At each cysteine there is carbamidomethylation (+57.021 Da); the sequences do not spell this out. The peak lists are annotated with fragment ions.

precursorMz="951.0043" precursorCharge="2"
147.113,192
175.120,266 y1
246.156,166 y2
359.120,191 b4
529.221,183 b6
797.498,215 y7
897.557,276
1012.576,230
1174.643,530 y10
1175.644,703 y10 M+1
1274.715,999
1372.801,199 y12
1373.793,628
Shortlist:
- GDADAVVVYDVPLLVEAR	0.90
PTMs: none; Molecular formula: C85H137N21O28; Intensity explained: 51%; Backbone bonds with an ion: 6 of 17; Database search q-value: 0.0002; Neutral mass: 1899.994 Da

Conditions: Sample organism: Microbacterium sp. The sample: strain: HG3. Enzymatic digestion was performed using trypsin. Mass spectrometer used: Q Exactive HF.